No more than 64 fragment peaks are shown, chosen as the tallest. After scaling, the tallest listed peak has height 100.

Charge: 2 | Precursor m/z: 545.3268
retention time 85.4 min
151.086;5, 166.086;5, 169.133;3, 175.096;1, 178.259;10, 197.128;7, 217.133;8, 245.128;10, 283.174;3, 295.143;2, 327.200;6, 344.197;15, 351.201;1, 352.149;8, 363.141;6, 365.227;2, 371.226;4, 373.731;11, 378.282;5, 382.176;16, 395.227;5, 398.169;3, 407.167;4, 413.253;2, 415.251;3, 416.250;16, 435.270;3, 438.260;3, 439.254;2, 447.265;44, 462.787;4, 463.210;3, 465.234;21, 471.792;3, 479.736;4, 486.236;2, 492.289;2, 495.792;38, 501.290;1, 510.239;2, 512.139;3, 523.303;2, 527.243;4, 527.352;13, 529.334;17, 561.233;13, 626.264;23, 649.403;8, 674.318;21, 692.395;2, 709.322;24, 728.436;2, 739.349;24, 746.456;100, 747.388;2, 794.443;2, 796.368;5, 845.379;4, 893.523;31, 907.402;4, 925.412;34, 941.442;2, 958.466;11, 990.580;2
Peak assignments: 166.086 is y1 +F; 435.270 is y3 +LR; 649.403 is y5 +LT; 746.456 is y6 +P; 373.731 is y6++; 893.523 is y7 +F; 447.265 is y7++; 990.580 is y8 +P; 495.792 is y8++; 197.128 is b2 +VP; 344.197 is b3 +F; 462.787 is b8++; 438.260 is y7-H2O++; 169.133 is a2; 217.133 is int(PF-CO); 245.128 is int(PF)
Rank 1: VPFPLTLRF
Est. probability: 99%
Monoisotopic mass: 1088.6383 Da; Matched intensity: 46%; Bonds covered: 6 of 8; Neutral mass: 1088.639 Da; Order not shown by the fragments: L5-T6, L7-R8
Apparently also in the isolation window: FFSPM[+15.9949]LGEF, charge 2, m/z 545.75; its peaks: 295.143 is b2; 352.149 is y3; 382.176 is b3; 465.234 is y4; 626.264 is b5; 709.322 is y6; 739.349 is b6; 796.368 is b7; 925.412 is b8

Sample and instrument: Species sampled: Homo sapiens. Recorded for this sample: material: brain tumor tissue; clinical group: medulloblastoma; extract: HLA class I immunoprecipitation (W6/32). The peptides under study were measured in the absence of a protease digestion step. Fragmentation by CID; spectra measured on Orbitrap Fusion Lumos.